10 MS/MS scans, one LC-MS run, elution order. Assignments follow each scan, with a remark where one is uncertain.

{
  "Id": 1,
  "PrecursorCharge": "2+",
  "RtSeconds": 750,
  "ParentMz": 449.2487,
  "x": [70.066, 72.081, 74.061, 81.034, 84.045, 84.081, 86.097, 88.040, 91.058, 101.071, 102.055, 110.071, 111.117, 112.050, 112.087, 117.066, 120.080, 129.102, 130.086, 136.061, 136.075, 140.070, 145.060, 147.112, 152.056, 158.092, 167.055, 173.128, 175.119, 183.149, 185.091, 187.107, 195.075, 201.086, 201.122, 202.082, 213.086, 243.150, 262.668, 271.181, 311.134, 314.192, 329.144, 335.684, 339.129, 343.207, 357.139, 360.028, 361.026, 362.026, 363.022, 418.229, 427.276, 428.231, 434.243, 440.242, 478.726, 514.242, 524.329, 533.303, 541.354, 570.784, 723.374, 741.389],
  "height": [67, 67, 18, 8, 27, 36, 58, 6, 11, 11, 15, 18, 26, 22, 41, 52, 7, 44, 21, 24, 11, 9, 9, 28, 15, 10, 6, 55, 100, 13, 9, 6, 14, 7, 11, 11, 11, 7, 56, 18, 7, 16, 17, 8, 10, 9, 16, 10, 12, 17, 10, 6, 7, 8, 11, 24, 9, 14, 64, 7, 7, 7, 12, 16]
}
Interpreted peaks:
175.119  y1
541.354  y4
271.181  y4++
343.207  y6++
213.086  b2
357.139  b4
723.374  b7
158.092  y1-NH3
314.192  y2-NH3
427.276  y3-NH3
524.329  y4-NH3
262.668  y4-NH3++
195.075  b2-H2O
339.129  b4-H2O
84.045  a1
185.091  a2
329.144  a4
440.242  p-H2O++
117.066  internal-GS-CO
145.060  internal-GS
70.066  imm. P
74.061  imm. T
86.097  imm. L/I
101.071  imm. Q
112.087  imm. R-NH3
First choice: [-17.0265]-QTGSPIRR
Confidence: fair, 80%
Other candidates: anything else (speculative, 20%)

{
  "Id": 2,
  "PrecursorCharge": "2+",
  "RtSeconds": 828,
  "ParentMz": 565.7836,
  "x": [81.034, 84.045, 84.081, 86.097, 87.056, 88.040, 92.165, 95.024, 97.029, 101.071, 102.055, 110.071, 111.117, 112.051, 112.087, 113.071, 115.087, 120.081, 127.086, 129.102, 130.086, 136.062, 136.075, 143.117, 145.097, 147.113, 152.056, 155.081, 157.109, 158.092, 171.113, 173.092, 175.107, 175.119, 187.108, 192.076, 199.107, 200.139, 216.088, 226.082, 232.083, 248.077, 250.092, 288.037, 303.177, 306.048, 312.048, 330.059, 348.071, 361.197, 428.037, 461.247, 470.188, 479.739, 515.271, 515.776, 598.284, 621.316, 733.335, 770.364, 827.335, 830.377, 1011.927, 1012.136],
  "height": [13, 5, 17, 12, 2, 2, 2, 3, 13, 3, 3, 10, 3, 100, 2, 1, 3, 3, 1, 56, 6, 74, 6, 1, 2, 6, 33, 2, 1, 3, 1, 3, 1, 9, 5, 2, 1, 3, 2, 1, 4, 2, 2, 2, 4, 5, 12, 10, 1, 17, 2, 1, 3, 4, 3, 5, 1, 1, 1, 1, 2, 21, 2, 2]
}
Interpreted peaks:
175.119  y1
361.197  y2
830.377  y7
479.739  y8++
173.092  b2
770.364  b8
157.109  y1-H2O
158.092  y1-NH3
155.081  b2-H2O
145.097  a2
84.045  imm. E-H2O
84.081  imm. K-NH3
88.040  imm. D
102.055  imm. E
112.087  imm. R-NH3
First choice: TAKPGEADWR
Confidence: good, 90%

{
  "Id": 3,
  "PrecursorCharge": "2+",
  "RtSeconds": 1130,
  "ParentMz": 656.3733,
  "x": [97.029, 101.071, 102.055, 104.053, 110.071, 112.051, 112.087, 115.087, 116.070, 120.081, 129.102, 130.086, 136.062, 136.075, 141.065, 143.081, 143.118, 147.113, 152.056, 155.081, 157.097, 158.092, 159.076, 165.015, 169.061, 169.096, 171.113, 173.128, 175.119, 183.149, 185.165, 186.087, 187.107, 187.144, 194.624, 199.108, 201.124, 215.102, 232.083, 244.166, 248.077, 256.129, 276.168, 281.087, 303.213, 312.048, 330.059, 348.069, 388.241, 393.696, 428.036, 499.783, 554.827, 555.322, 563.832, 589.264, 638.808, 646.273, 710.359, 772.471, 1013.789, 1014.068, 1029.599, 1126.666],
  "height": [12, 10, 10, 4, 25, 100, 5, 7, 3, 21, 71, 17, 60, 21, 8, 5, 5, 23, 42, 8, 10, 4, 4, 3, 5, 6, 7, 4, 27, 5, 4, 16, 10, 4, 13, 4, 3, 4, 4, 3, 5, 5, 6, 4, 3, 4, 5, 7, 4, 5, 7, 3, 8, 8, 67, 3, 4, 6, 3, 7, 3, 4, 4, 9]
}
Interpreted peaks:
147.113  y1
303.213  y2
772.471  y6
1029.599  y9
1126.666  y10
563.832  y10++
186.087  b2
129.102  y1-H2O
130.086  y1-NH3
554.827  y10-H2O++
555.322  y10-NH3++
169.061  b2-NH3
158.092  a2
256.129  internal-PGT
102.055  imm. E
112.087  imm. R-NH3
First choice: ANPGTVNELLRK
Confidence: good, 90%

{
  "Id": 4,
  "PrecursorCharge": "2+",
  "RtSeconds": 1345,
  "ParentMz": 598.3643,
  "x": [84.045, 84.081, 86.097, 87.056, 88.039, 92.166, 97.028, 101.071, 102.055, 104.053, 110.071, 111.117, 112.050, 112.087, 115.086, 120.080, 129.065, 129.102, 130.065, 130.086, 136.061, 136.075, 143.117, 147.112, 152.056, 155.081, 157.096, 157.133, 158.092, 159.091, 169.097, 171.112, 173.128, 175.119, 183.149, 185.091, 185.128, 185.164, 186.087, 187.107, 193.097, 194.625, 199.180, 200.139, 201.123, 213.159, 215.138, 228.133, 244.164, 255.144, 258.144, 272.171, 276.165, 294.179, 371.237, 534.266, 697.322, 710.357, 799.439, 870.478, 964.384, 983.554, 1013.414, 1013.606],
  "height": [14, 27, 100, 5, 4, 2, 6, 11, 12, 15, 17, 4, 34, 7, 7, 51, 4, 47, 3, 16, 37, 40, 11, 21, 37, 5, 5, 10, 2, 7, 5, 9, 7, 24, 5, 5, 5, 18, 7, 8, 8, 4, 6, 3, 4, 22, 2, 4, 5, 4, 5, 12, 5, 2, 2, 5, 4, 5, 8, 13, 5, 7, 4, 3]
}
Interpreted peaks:
175.119  y1
272.171  y2
371.237  y3
799.439  y7
870.478  y8
983.554  y9
213.159  b2
158.092  y1-NH3
255.144  y2-NH3
185.164  a2
86.097  imm. L/I
87.056  imm. N
112.087  imm. R-NH3
First choice: VLIANSNLVPR
Confidence: firm, 99%

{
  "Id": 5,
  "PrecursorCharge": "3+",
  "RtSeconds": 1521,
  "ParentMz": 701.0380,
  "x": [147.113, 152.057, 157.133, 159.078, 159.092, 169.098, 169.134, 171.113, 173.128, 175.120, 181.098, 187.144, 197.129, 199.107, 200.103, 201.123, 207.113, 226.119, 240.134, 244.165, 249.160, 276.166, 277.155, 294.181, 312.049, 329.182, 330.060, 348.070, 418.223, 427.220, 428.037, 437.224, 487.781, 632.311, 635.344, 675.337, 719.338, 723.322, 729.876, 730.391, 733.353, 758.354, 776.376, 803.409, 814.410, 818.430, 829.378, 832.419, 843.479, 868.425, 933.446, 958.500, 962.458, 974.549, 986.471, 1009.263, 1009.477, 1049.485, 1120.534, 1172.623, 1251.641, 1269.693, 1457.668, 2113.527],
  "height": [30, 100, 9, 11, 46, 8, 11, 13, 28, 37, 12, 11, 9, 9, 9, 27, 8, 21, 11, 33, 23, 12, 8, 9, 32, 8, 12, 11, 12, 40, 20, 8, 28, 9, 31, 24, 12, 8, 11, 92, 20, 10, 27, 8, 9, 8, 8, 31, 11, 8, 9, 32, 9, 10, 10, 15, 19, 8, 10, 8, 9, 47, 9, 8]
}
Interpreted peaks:
147.113  y1
294.181  y2
730.391  y6
843.479  y7
958.500  y8
1172.623  y10
1269.693  y11
635.344  y11++
201.123  b2
329.182  b4
719.338  b8
832.419  b9
803.409  b16++
277.155  y2-NH3
240.134  b3-H2O
814.410  b9-H2O
173.128  a2
427.220  internal-PTID
First choice: VTGAM[+15.9949]ATALPTIDIPHTTFK
Confidence: firm, 99%

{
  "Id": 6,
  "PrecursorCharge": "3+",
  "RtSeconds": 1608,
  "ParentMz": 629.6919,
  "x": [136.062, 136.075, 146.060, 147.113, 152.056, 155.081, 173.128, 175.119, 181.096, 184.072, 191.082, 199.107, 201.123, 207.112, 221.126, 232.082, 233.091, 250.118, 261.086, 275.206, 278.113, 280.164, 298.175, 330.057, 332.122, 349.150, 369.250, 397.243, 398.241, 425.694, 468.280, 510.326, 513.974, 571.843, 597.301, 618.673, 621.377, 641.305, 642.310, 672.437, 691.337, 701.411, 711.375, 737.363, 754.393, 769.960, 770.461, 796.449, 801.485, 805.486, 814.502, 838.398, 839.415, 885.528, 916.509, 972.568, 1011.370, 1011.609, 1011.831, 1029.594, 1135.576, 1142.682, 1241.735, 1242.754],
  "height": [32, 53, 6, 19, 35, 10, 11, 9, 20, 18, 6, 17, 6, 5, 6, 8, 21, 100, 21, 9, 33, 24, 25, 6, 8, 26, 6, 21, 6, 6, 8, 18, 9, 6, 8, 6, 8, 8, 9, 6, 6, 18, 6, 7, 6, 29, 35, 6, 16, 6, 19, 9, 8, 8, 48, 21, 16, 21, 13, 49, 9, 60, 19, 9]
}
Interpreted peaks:
147.113  y1
275.206  y2
672.437  y6
801.485  y7
916.509  y8
1029.594  y9
1142.682  y10
571.843  y10++
1241.735  y11
621.377  y11++
769.960  y14++
805.486  y15++
278.113  b2
349.150  b3
261.086  b2-NH3
332.122  b3-NH3
250.118  a2
173.128  internal-TV-CO
181.096  internal-PT-H2O
199.107  internal-PT
201.123  internal-TV
280.164  internal-PTV-H2O
298.175  internal-PTV
397.243  internal-PTVV
398.241  internal-GNLI
510.326  internal-PTVVL
136.075  imm. Y
770.461  y14++ M+1
First choice: NYAPTVVLLDEGNLIKK
Confidence: firm, 99%

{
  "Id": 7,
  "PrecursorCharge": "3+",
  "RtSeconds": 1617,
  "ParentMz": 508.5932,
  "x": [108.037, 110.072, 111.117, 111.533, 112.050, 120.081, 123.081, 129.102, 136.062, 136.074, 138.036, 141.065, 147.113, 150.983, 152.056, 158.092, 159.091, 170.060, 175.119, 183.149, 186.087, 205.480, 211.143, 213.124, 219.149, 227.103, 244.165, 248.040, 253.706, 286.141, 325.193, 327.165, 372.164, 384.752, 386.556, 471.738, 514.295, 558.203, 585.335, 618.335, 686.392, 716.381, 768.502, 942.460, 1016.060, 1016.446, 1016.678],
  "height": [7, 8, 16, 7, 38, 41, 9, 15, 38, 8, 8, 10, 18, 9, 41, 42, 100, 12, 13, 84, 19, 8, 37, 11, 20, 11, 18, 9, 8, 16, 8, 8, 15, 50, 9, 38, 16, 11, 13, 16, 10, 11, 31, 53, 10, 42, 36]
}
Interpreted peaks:
147.113  y1
716.381  y6
942.460  y8
471.738  y8++
186.087  b2
372.164  b3
129.102  y1-H2O
158.092  a2
110.072  imm. H
120.081  imm. F
159.091  imm. W
First choice: NAWPIPEGFDLHK
Confidence: good, 90%

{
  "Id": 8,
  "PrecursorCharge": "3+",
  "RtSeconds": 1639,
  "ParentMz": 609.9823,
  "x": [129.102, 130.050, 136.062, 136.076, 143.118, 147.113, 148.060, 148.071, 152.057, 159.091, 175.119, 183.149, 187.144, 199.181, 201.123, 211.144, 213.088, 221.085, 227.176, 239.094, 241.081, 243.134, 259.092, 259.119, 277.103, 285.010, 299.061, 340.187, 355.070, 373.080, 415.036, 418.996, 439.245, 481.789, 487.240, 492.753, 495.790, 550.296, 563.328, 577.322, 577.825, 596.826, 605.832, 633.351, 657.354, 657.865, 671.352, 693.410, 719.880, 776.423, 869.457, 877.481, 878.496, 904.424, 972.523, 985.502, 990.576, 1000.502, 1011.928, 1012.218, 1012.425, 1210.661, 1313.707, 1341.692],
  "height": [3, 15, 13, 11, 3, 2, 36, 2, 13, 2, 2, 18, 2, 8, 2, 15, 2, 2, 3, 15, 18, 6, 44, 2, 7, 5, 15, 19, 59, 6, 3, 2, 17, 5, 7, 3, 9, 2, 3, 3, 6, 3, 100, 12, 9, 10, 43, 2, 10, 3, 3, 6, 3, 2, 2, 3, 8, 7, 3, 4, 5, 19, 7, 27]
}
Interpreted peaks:
148.060  y1
277.103  y2
487.240  y4
227.176  b2
877.481  b7
439.245  b7++
990.576  b8
495.790  b8++
577.322  b9++
1210.661  b10
605.832  b10++
1341.692  b11
671.352  b11++
719.880  b12++
776.423  b13++
130.050  y1-H2O
259.092  y2-H2O
596.826  b10-H2O++
199.181  a2
1313.707  a11
183.149  internal-PL-CO
211.144  internal-PL
243.134  internal-LE
340.187  internal-PLE
136.076  imm. Y
First choice: LIDHRLELYGMPLEE
Confidence: firm, 99%

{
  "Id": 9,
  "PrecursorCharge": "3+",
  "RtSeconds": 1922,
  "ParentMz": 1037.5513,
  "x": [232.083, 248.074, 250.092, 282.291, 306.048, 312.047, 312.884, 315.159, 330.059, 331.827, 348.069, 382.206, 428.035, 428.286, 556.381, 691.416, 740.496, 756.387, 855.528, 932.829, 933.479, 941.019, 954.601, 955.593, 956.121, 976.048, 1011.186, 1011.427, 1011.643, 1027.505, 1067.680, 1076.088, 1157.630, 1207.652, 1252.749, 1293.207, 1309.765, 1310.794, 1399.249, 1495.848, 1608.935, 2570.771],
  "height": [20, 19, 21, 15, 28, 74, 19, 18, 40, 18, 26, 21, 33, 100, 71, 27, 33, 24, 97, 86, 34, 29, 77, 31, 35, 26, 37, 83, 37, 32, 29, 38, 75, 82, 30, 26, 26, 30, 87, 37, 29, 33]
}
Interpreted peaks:
428.286  y4
556.381  y5
740.496  y7
855.528  y8
954.601  y9
1067.680  y10
1252.749  y12
1309.765  y13
1495.848  y15
1608.935  y16
976.048  y20++
1207.652  y24++
382.206  internal-LPNG
First choice: SDLPNGLTYAQAGVDIDAGNALVDAIKPLAK
Confidence: good, 90%

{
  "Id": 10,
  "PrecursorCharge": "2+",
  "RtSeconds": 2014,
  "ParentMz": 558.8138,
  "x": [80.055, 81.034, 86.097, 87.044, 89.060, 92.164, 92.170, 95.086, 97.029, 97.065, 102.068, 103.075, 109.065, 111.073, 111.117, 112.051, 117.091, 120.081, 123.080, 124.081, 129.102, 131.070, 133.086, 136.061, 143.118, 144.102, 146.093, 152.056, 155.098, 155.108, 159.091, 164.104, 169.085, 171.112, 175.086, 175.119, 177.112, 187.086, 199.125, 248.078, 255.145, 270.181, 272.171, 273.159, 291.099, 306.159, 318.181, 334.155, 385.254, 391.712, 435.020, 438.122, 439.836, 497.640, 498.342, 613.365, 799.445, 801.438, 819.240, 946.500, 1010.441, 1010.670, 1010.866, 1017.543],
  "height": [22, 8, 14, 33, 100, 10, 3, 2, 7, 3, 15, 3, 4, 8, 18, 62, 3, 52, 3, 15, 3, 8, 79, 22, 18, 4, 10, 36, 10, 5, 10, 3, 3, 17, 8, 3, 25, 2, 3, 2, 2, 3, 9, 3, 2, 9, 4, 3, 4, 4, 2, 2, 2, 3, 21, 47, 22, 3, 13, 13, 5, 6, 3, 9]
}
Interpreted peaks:
175.119  y1
272.171  y2
385.254  y3
498.342  y4
613.365  y5
799.445  y6
1017.543  y8
171.112  b2
318.181  b3
255.145  y2-NH3
391.712  y6-NH3++
143.118  a2
86.097  imm. L/I
120.081  imm. F
159.091  imm. W
First choice: VAFWDLLPR
Confidence: firm, 99%

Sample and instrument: Sample from Caulobacter vibrioides NA1000. Sample details: strain: NA1000; material: cells; genotype: wild type; time: exponential phase; medium: PYE; extract: SCX fraction, IMAC phosphopeptide enrichment. The protein sample was treated with trypsin for digestion. Fragmentation was carried out by HCD, with Q Exactive as the instrument.